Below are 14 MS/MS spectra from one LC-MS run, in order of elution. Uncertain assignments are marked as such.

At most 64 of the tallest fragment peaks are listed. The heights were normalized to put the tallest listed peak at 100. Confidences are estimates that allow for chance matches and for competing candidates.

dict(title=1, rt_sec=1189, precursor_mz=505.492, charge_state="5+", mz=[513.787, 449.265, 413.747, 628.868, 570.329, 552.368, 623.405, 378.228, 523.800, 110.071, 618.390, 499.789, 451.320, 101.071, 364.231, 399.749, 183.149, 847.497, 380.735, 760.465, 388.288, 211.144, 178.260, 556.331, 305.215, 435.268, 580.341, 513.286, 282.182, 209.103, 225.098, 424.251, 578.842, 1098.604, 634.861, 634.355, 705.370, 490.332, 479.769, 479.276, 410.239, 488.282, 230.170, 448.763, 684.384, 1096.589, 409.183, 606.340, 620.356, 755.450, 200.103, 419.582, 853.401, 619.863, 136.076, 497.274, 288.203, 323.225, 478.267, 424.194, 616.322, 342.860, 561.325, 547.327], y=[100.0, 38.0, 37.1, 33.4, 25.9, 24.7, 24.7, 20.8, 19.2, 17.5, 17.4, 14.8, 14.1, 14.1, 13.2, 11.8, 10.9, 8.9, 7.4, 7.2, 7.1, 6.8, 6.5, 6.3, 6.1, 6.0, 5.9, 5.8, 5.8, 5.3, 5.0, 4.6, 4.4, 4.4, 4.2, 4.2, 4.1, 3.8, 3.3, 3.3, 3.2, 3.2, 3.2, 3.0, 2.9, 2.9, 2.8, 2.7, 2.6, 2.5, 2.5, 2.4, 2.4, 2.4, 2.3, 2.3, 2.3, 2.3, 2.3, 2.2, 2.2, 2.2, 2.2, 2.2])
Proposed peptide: [TMTpro]-KGQHAAEIQPLAQSHATK[TMTpro]
Estimated confidence: 0.50
Not ruled out: K[TMTpro]GQHAAEIQPLAQSHATK[TMTpro] (0.45)
Peaks accounted for, assuming the first: 513.787 is b7^2+, 449.265 is b6^2+, 413.747 is b5^2+, 628.868 is y9^2+, 570.329 is b8^2+, 552.368 is y2, 623.405 is y3, 378.228 is b4^2+, 523.800 is y7^2+, 110.071 is immonium H, 618.390 is b3, 451.320 is y1, 101.071 is immonium Q, 183.149 is internal PL-CO, 847.497 is y5, 380.735 is y4^2+, 760.465 is y4, 211.144 is internal PL, 305.215 is whole tag, 580.341 is y8^2+, 282.182 is internal PLA, 209.103 is internal HA, 225.098 is internal SH, 424.251 is y5^2+, 634.861 is b9^2+ M+1, 634.355 is b9^2+, 490.332 is b2, 479.769 is y6-NH3^2+, 479.276 is y6-H2O^2+, 410.239 is internal QPLA, 488.282 is y6^2+, 684.384 is y10-NH3^2+, 409.183 is internal HAAE, 620.356 is y9-NH3^2+, 755.450 is b4, 200.103 is internal AQ, 419.582 is y9^3+, 619.863 is y9-H2O^2+, 497.274 is internal PLAQS, 424.194 is internal AQSH, 342.860 is b7^3+, 561.325 is b8-H2O^2+

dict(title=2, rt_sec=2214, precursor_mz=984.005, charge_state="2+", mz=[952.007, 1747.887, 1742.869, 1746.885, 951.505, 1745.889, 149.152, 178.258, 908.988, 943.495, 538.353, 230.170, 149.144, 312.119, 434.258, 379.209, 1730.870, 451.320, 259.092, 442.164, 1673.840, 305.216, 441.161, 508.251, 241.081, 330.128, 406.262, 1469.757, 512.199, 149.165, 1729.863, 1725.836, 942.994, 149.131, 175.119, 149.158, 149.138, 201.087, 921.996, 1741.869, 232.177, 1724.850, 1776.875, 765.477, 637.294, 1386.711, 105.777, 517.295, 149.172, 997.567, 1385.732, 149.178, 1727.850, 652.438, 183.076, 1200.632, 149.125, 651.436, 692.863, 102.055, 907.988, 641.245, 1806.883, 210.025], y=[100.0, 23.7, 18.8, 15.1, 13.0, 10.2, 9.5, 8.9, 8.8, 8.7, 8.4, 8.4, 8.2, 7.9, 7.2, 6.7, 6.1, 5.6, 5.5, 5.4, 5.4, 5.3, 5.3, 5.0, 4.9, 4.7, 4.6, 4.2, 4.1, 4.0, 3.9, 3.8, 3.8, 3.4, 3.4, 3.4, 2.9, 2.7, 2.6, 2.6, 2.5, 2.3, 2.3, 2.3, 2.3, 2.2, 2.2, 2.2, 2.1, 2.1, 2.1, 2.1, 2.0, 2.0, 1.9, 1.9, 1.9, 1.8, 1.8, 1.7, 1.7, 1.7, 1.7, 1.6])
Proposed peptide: [TMTpro]-EM[Oxidation]ANMK[TMTpro]EEFGR picked at isotope +1
Estimated confidence: 0.90
Peaks accounted for: 952.007 is precursor-CH4SO^2+ M+1, 951.505 is precursor-CH4SO^2+, 434.258 is b1, 379.209 is y3, 305.216 is whole tag, 508.251 is y4, 406.262 is a1, 175.119 is y1, 637.294 is y5, 517.295 is b2-CH4SO, 1200.632 is y7, 102.055 is immonium E

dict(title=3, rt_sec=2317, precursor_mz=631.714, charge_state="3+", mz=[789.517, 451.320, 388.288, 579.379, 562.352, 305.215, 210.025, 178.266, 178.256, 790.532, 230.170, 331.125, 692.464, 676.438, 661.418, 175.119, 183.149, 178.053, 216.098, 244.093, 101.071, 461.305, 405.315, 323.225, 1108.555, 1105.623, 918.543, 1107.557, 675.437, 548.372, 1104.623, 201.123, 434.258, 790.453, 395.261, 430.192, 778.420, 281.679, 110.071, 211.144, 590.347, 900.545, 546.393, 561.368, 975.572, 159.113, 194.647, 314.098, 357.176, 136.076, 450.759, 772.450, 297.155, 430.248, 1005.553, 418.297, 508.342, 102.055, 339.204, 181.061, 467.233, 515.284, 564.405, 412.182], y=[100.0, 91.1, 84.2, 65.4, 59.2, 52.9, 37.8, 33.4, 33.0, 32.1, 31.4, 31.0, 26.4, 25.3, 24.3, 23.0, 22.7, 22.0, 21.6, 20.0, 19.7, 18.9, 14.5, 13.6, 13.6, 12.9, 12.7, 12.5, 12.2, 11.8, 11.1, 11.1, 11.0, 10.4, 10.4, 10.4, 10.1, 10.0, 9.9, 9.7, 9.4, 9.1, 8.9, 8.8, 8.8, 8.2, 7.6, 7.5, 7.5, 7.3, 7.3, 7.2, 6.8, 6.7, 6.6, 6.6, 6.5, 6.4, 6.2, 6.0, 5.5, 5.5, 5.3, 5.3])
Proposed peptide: VSQDLK[TMTpro]EPLQK[TMTpro]
Estimated confidence: 0.99
Peaks accounted for: 789.517 is y4, 451.320 is y1, 579.379 is y2, 562.352 is y2-NH3, 305.215 is whole tag, 331.125 is internal SQD, 692.464 is y3, 661.418 is internal DLK[TMTpro], 101.071 is immonium Q, 1105.623 is b7 M+1, 675.437 is y3-NH3, 1104.623 is b7, 395.261 is y4^2+, 430.192 is b4, 281.679 is y2-NH3^2+, 900.545 is y5-H2O, 561.368 is y2-H2O, 975.572 is b6, 159.113 is a2, 357.176 is internal QDL, 297.155 is b3-H2O, 102.055 is immonium E, 339.204 is internal PLQ, 412.182 is b4-H2O

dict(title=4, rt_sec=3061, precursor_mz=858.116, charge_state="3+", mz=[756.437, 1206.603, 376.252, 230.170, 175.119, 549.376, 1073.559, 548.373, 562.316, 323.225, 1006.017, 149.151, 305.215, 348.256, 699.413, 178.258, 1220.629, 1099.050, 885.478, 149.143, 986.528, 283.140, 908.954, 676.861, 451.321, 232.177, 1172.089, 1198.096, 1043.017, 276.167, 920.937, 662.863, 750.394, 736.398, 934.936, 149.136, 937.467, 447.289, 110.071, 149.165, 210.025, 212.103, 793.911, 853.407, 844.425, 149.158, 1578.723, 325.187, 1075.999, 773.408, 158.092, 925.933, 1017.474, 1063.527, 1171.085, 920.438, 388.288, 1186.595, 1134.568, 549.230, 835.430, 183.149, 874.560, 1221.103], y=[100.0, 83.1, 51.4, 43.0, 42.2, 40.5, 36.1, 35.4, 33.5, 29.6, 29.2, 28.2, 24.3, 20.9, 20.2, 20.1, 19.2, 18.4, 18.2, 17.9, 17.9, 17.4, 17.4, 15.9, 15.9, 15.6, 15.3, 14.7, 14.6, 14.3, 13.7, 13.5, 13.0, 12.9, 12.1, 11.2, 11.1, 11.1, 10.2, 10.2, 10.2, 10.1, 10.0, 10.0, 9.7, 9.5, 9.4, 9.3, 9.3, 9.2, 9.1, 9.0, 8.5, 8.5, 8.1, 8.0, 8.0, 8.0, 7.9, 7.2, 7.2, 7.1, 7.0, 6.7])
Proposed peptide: [TMTpro]-AADK[TMTpro]D[Dehydrated]TC[Carbamidomethyl]FSTEGPNLVTR
Estimated confidence: 0.60
Not ruled out: [TMTpro]-AADK[TMTpro]DT[Dehydrated]C[Carbamidomethyl]FSTEGPNLVTR (0.30)
Peaks accounted for, assuming the first: 756.437 is y7, 376.252 is b1, 175.119 is y1, 1073.559 is y10, 562.316 is b3, 1006.017 is y15^2+, 305.215 is whole tag, 348.256 is a1, 699.413 is y6, 1220.629 is y11, 1099.050 is y17^2+, 885.478 is y8, 986.528 is y9, 908.954 is b11^2+, 676.861 is b7^2+, 1043.017 is b14^2+, 276.167 is y2, 750.394 is b8^2+, 937.467 is b12^2+, 447.289 is b2, 212.103 is internal PN, 793.911 is b9^2+, 1578.723 is y14, 325.187 is internal PNL, 158.092 is y1-NH3, 1063.527 is y16^2+, 835.430 is b10-H2O^2+

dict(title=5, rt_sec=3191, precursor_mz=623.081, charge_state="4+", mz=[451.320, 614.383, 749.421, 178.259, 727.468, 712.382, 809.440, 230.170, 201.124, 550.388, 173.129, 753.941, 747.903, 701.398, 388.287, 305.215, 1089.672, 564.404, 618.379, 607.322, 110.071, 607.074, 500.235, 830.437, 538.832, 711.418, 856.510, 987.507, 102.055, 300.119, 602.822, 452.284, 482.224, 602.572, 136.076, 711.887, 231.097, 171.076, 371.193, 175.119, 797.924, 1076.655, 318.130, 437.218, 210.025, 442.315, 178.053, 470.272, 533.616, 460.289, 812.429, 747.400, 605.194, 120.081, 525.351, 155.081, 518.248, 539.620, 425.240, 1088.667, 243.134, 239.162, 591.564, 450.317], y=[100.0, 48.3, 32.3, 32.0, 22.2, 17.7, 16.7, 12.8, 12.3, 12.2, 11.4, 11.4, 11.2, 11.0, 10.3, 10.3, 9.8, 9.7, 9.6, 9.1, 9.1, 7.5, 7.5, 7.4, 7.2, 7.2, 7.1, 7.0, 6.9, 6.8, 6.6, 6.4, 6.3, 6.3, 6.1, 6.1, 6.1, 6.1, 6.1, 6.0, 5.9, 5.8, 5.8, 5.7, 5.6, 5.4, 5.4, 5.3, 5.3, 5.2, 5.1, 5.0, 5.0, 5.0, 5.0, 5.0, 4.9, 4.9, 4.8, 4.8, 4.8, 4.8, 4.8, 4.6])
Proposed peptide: [TMTpro]-FIEDLRSQEATEGTM[Oxidation]ATLR picked at isotope +1
Estimated confidence: 0.60
Not ruled out: another sequence or form (0.40)
Peaks accounted for: 712.382 is b9^2+ M+1, 809.440 is b4, 747.903 is b10^2+ M+1, 701.398 is y7-CH4SO, 305.215 is whole tag, 607.322 is y5, 830.437 is y8-CH4SO, 102.055 is immonium E, 452.284 is b1, 711.887 is b9^2+, 175.119 is y1, 797.924 is b11^2+, 460.289 is y4, 747.400 is b10^2+, 120.081 is immonium F

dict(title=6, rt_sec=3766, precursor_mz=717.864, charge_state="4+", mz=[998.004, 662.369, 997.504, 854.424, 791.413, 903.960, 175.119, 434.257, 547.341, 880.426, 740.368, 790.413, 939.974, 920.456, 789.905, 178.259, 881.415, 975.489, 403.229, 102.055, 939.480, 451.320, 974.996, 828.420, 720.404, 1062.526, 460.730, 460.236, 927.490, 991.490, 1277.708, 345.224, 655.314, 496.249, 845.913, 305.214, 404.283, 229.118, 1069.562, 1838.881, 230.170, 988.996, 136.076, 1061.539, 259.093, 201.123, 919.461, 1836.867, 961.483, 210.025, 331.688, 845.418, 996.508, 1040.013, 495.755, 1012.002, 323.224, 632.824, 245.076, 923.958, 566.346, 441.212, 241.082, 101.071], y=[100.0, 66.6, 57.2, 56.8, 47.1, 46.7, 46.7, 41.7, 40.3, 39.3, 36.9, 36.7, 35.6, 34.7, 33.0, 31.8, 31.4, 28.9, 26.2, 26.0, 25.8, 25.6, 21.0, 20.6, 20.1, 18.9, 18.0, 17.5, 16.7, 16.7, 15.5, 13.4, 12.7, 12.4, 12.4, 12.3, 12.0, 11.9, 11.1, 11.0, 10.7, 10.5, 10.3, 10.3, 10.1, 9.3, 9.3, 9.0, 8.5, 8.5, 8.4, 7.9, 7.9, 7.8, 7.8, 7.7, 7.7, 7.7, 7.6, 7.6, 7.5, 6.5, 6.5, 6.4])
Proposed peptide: [TMTpro]-EIDQ[Deamidated]EAAVEVSQLRDPQHDLDR
Estimated confidence: 0.98
Peaks accounted for: 662.369 is b3, 854.424 is y14^2+, 791.413 is b4, 903.960 is y15^2+, 175.119 is y1, 434.257 is b1, 547.341 is b2, 880.426 is y7, 740.368 is y12^2+, 790.413 is y13^2+ M+1, 939.974 is y16^2+ M+1, 920.456 is b5, 789.905 is y13^2+, 403.229 is y3, 102.055 is immonium E, 939.480 is y16^2+, 974.996 is y17^2+, 1062.526 is b7, 991.490 is b6, 655.314 is y5, 845.913 is y14-NH3^2+, 305.214 is whole tag, 229.118 is internal ID, 259.093 is internal Q[Deamidated]E, 201.123 is internal ID-CO, 845.418 is y14-H2O^2+, 632.824 is y10^2+, 245.076 is internal DQ[Deamidated], 241.082 is internal Q[Deamidated]E-H2O, 101.071 is immonium Q

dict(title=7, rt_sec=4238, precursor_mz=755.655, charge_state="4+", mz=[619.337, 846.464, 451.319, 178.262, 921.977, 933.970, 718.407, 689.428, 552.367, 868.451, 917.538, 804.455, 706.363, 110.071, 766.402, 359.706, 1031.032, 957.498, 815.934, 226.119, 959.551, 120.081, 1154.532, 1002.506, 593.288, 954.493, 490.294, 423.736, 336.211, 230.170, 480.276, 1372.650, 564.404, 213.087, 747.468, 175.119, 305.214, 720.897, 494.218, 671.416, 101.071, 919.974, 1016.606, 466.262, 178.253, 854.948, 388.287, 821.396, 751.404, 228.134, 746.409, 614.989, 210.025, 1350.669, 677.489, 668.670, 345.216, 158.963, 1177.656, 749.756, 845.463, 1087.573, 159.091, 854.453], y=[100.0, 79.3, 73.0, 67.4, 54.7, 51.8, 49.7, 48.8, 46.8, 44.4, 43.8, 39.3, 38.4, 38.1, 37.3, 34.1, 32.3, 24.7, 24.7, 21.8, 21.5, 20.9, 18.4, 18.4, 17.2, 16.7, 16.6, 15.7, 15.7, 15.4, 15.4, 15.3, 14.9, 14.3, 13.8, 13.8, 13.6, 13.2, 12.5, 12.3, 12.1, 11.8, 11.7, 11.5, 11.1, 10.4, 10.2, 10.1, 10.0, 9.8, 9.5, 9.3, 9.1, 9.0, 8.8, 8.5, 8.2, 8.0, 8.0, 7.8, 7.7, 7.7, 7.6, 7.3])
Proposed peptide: not identified

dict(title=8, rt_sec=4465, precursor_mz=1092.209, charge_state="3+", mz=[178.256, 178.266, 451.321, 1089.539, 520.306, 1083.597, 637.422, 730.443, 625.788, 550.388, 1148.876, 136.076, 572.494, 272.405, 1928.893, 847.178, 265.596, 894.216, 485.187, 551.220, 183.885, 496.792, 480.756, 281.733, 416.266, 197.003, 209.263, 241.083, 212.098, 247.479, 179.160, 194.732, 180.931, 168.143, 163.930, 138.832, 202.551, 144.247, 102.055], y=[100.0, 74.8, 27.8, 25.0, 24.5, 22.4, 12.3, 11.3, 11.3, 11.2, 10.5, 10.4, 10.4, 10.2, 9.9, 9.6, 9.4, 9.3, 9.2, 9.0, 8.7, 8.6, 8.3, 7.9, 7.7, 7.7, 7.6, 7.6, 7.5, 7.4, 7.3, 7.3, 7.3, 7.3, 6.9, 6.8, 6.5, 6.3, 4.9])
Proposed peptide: [TMTpro]-SQPIDDEIYEELPEEEEDTASVK[TMTpro] picked at isotope +1
Estimated confidence: 0.90
Peaks accounted for: 451.321 is y1, 1089.539 is b7, 520.306 is b2, 637.422 is y3, 730.443 is b4, 550.388 is y2, 136.076 is immonium Y, 485.187 is internal PEEE, 102.055 is immonium E

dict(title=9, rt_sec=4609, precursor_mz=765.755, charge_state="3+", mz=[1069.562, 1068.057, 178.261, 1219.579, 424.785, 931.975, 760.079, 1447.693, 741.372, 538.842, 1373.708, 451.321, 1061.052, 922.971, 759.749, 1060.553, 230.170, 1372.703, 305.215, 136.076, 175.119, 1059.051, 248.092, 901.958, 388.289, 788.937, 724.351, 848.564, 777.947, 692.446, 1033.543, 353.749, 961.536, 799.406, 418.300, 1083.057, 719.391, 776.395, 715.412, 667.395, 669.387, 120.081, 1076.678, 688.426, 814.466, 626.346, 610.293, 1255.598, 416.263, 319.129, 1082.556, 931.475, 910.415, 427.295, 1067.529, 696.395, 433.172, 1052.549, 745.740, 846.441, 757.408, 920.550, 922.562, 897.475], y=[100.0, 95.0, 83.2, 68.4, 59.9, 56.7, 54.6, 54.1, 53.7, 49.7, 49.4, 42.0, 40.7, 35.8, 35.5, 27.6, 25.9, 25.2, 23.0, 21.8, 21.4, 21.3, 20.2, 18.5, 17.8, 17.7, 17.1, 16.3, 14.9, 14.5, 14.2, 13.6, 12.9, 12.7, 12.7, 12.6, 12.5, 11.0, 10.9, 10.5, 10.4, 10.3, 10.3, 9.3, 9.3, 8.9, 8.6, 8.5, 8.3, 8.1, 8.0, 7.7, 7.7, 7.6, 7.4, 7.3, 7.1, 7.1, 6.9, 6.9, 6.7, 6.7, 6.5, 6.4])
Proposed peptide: [TMTpro]-IGEDYISDLDQLRK[TMTpro] with a sodium ion in place of a proton (+21.982 Da); the site is not settled
Estimated confidence: 0.90
Peaks accounted for: 1219.579 is b8, 424.785 is y4^2+, 760.079 is precursor-NH3^3+, 1447.693 is b10, 538.842 is y6^2+, 451.321 is y1, 922.971 is b13^2+, 759.749 is precursor-H2O^3+, 305.215 is whole tag, 136.076 is immonium Y, 901.958 is y12-H2O^2+, 788.937 is y10^2+, 848.564 is y4, 418.300 is b1, 719.391 is b4, 1076.678 is y6

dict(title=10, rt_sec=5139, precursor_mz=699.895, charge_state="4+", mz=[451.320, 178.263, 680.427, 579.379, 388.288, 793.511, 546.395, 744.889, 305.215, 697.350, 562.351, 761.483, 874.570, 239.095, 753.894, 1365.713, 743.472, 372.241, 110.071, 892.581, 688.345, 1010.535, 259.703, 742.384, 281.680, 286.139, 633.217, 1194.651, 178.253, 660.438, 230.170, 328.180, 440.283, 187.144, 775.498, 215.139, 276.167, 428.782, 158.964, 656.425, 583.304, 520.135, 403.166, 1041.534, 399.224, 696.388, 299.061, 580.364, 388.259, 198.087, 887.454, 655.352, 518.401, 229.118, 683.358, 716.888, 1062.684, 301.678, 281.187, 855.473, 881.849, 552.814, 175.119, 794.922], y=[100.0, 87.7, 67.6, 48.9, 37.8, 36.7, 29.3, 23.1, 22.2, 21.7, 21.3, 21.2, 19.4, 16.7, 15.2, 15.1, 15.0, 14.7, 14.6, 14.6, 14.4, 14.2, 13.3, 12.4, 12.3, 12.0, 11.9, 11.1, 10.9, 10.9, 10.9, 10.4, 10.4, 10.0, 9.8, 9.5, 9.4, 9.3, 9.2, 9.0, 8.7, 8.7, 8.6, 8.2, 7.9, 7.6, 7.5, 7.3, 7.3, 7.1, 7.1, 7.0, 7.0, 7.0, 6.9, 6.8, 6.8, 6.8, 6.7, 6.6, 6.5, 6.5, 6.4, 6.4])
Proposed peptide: K[TMTpro]LGGTIDDC[Carbamidomethyl]ELVEGLVLTQK[TMTpro]
Estimated confidence: 0.90
Not ruled out: [TMTpro]-KLGGTIDDC[Carbamidomethyl]ELVEGLVLTQK[TMTpro] (0.05)
Peaks accounted for, assuming the first: 451.320 is y1, 680.427 is y3, 579.379 is y2, 793.511 is y4, 546.395 is b2, 744.889 is b11-H2O^2+, 305.215 is whole tag, 697.350 is b10^2+, 562.351 is y2-NH3, 761.483 is b5, 874.570 is b6, 753.894 is b11^2+, 743.472 is b5-H2O, 372.241 is b5-H2O^2+, 892.581 is y5, 688.345 is b10-H2O^2+, 281.680 is y2-NH3^2+, 286.139 is internal VEG, 660.438 is b4, 187.144 is internal TI-CO, 775.498 is y4-H2O, 215.139 is internal TI, 428.782 is b6-H2O^2+, 520.135 is internal DDC[Carbamidomethyl]E, 403.166 is internal C[Carbamidomethyl]EL, 399.224 is internal LVEG, 887.454 is b14-H2O^2+, 518.401 is a2, 229.118 is internal ID, 1062.684 is y7, 552.814 is b8^2+, 794.922 is b12-NH3^2+

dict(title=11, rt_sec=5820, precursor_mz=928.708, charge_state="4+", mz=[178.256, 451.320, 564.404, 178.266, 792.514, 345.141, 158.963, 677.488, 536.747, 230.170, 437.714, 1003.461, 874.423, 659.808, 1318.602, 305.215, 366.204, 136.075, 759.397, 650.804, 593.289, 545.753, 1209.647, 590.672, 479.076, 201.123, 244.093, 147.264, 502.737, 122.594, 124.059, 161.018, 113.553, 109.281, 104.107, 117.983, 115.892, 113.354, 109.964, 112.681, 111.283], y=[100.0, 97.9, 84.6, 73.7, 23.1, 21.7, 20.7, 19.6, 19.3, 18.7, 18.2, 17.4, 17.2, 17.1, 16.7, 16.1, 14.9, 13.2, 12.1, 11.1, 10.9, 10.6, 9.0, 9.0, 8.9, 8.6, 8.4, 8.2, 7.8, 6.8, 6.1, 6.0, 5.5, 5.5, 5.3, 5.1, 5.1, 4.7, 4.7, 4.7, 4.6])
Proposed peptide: [TMTpro]-DH[Oxidation]SVDESLDYMATWNMSM[Oxidation]LQTQDIIK[TMTpro]
Estimated confidence: 0.10
Not ruled out: [TMTpro]-DH[Oxidation]SVDESLDYM[Oxidation]ATWNMSMLQTQDIIK[TMTpro] (0.10); [TMTpro]-DH[Oxidation]SVDESLDYMATWNM[Oxidation]SMLQTQDIIK[TMTpro] (0.10); another sequence or form (0.70)
Peaks accounted for, assuming the first: 451.320 is y1, 564.404 is y2, 792.514 is y4, 345.141 is internal TQD, 677.488 is y3, 536.747 is b7-H2O^2+, 437.714 is b5^2+, 1003.461 is b6, 874.423 is b5, 659.808 is b9^2+, 1318.602 is b9, 305.215 is whole tag, 136.075 is immonium Y, 759.397 is b4, 650.804 is b9-H2O^2+, 593.289 is b8-H2O^2+, 545.753 is b7^2+, 201.123 is internal SL, 244.093 is internal QD

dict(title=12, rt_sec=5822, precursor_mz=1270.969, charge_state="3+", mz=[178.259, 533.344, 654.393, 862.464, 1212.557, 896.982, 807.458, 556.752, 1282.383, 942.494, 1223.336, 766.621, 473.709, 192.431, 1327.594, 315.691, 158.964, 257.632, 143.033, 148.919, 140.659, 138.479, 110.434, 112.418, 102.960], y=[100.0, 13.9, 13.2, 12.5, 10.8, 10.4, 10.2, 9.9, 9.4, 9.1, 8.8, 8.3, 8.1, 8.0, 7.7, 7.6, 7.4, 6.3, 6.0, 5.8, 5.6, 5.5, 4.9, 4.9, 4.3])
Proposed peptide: [TMTpro]-K[TMTpro]QVEVDC[Carbamidomethyl]QQC[Carbamidomethyl]MLEILDTAGTEQFTAMR picked at isotope +1
Estimated confidence: 0.60
Not ruled out: another sequence or form (0.40)
Peaks accounted for: 654.393 is b6^2+, 862.464 is b9^2+, 1212.557 is y11, 1327.594 is y12

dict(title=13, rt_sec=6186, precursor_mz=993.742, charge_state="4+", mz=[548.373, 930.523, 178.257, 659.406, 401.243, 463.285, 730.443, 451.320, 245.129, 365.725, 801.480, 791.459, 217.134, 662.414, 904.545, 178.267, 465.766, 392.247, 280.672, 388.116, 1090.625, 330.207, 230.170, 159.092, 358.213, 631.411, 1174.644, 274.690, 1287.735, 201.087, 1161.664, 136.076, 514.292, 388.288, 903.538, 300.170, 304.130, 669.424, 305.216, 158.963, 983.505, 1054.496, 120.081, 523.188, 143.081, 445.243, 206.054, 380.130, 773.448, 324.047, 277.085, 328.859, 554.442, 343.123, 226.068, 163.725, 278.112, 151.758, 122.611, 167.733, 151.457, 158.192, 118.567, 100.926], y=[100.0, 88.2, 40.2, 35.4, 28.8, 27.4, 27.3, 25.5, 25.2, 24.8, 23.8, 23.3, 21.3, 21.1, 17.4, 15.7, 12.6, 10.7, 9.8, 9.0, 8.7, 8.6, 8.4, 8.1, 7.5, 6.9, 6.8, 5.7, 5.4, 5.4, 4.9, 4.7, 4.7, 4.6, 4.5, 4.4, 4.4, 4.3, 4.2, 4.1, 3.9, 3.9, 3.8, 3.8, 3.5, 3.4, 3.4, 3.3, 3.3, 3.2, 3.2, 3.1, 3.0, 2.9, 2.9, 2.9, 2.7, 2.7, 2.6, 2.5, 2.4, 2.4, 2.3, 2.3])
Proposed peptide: [TMTpro]-SAPVAAEPFLSGTSSNYVEEM[Oxidation]YC[Carbamidomethyl]AWLENPK[TMTpro]
Estimated confidence: 0.99
Peaks accounted for: 548.373 is y2, 930.523 is b7, 659.406 is b4, 463.285 is b2, 730.443 is b5, 451.320 is y1, 245.129 is internal PF, 801.480 is b6, 791.459 is y4, 217.134 is internal PF-CO, 662.414 is y3, 904.545 is y5, 392.247 is b1, 1090.625 is y6, 159.092 is immonium W, 358.213 is internal PFL, 631.411 is a4, 1174.644 is b9, 274.690 is y2^2+, 1287.735 is b10, 201.087 is internal AE, 1161.664 is y7, 136.076 is immonium Y, 300.170 is internal WL, 305.216 is whole tag, 120.081 is immonium F, 143.081 is internal AA, 445.243 is internal PFLS, 773.448 is y4-H2O, 277.085 is internal EM[Oxidation], 278.112 is internal NY

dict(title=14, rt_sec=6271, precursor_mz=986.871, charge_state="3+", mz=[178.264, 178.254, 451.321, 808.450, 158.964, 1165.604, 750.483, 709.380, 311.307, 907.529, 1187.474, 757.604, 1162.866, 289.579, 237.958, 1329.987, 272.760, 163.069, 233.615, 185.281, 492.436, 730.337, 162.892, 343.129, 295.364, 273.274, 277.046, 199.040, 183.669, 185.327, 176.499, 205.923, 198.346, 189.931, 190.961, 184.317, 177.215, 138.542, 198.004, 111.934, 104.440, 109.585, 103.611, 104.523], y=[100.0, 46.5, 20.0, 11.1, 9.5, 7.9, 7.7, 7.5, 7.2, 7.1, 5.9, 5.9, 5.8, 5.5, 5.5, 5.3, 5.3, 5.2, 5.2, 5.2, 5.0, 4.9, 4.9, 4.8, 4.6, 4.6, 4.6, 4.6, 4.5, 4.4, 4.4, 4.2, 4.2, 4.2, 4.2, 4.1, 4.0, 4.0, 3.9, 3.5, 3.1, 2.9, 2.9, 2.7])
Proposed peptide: [TMTpro]-FQEVVEETPNALSQTTEWLK[TMTpro] picked at isotope +1
Estimated confidence: 0.75
Not ruled out: another sequence or form (0.25)
Peaks accounted for: 451.321 is y1, 808.450 is b4, 1165.604 is b7, 750.483 is y3, 709.380 is b3, 907.529 is b5

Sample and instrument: Sample organism: Mus musculus. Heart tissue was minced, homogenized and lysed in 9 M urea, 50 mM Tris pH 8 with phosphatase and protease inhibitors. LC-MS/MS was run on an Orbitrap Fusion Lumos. Conditions of this sample: material: heart. The proteins were cleaved with trypsin. Acquisition details: instrument Orbitrap Fusion Lumos, fragmentation HCD.